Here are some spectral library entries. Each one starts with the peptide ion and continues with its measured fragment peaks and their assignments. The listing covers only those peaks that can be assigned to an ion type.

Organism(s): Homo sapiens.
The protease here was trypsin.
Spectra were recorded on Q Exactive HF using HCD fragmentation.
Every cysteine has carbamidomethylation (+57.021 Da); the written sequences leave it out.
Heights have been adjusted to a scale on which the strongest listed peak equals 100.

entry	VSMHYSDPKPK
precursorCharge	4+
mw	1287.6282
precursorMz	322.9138
(235.160,100) = y4^2
(129.102,76) = y1-18
(226.154,71) = y2-18
(244.165,40) = y2
(110.071,25) = imm(H)
(356.138,25) = int. SMH
(503.187,18) = int. HYSD
(372.260,17) = y3
(147.112,13) = y1
(136.075,9) = imm(Y)
(338.127,9) = int. SMH-18
(354.249,8) = y3-18
(159.112,8) = a2
(226.648,8) = y4-17^2
(130.087,7) = y1-17
(519.201,6) = int. SMHY
(187.108,5) = b2
(355.236,3) = y3-17
(469.311,2) = y4
(432.169,2) = int. MHY
(101.107,2) = imm(K)
(455.207,2) = b4
Match confidence: very high, 99%

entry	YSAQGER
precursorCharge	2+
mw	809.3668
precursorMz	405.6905
(175.119,100) = y1
(136.075,94) = imm(Y)
(647.312,34) = y6
(560.278,24) = y5
(223.107,22) = a2
(361.185,13) = y3
(101.071,12) = imm(Q)
(251.102,10) = b2
(102.055,9) = imm(E)
(112.087,8) = imm(R-17)
(233.091,7) = b2-18
(304.162,7) = y2
Match confidence: high, 95%

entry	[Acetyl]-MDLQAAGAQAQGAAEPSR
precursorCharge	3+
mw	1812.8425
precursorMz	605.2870
(687.341,100) = y7
(359.204,77) = y3
(200.103,75) = int. AAG
(101.071,63) = imm(Q)
(289.085,60) = b2
(174.058,55) = b1
(402.170,51) = b3
(175.118,51) = y1
(559.283,43) = y5
(815.398,37) = y8
(886.438,37) = y9
(399.199,33) = y8-18^2
(146.063,32) = a1
(601.262,29) = b5
(328.160,28) = int. QAQ
(488.247,28) = y4
(374.175,25) = a3
(257.124,22) = int. GAQ
(104.053,20) = imm(M)
(271.141,19) = y5-18^2
Match confidence: very high, 99%

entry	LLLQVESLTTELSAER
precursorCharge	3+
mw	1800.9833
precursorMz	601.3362
(462.230,100) = y4
(575.314,82) = y5
(199.180,76) = a2
(227.175,66) = b2
(203.102,54) = int. TT
(704.356,44) = y6
(805.402,42) = y7
(242.150,36) = int. LQ
(175.120,32) = y1
(375.198,30) = y3
(173.128,30) = int. SL-28
(906.452,23) = y8
(102.055,23) = imm(E)
(231.097,18) = int. TE
(201.123,16) = int. SL
(229.117,13) = int. VE
(185.092,12) = int. TT-18
(341.217,10) = int. LQV
(468.319,10) = b4
(355.234,10) = int. LLQ
(357.177,9) = int. QVE
(304.161,9) = y2
(215.139,9) = int. LT
(567.382,8) = b5
(783.463,8) = b7
(765.449,8) = b7-18
(197.128,8) = int. LT-18
(228.134,8) = int. QV
(340.258,8) = b3
(696.424,7) = b6
(187.144,7) = int. LT-28
(470.261,7) = int. LQVE
(200.139,6) = int. QV-28
(686.344,6) = y6-18
(445.206,6) = y4-17
(183.113,6) = int. SL-18
(557.298,6) = y5-18
(213.086,6) = int. TE-18
Match confidence: very high, 99%